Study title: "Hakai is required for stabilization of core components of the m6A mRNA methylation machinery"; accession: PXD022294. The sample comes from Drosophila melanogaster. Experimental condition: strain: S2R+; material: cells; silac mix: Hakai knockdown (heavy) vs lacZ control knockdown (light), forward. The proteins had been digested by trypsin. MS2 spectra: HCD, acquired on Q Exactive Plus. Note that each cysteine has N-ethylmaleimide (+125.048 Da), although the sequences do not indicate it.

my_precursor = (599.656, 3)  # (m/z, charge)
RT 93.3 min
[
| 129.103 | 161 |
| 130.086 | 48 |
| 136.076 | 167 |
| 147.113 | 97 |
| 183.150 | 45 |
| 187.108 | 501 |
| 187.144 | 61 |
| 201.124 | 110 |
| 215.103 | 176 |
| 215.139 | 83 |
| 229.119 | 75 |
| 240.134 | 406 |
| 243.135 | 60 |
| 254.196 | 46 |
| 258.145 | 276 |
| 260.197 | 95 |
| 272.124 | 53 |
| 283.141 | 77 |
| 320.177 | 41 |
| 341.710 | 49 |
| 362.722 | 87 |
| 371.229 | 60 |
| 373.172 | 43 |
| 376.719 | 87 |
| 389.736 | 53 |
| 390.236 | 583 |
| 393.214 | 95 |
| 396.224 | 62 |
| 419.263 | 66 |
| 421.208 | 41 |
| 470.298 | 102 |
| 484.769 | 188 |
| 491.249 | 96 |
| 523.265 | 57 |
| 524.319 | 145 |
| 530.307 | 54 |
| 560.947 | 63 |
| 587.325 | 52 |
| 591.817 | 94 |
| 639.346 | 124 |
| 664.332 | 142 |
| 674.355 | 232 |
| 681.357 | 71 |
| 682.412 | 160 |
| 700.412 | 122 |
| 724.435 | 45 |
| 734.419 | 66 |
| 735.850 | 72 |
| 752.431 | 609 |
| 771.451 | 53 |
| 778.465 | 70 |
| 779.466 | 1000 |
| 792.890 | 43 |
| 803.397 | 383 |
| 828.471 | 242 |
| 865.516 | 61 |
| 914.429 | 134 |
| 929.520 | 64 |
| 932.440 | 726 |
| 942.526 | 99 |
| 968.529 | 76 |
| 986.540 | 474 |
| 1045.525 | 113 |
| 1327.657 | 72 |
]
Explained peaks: 147.113 = y(1) | 260.197 = y(2) | 587.325 = y(4) | 674.355 = y(5) | 803.397 = y(6) | 932.440 = y(7) | 1045.525 = y(8) | 523.265 = y(8)²⁺ | 1327.657 = y(12) | 664.332 = y(12)²⁺ | 229.119 = b(2) | 470.298 = b(4) | 752.431 = b(8) | 376.719 = b(8)²⁺ | 865.516 = b(9) | 129.103 = y(1)-H2O | 130.086 = y(1)-NH3 | 914.429 = y(7)-H2O | 734.419 = b(8)-H2O | 201.124 = a(2) | 724.435 = a(8) | 283.141 = internal-PGGA | 371.229 = internal-EKI | 396.224 = internal-PGGAI
Proposed sequence: VEKIPGGAIEESCVLK
P(correct): 0.99
Alternative assignments: none found
PTMs: only the fixed ones
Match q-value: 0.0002
From protein: T-complex protein 1 subunit gamma (CCT3, P48605)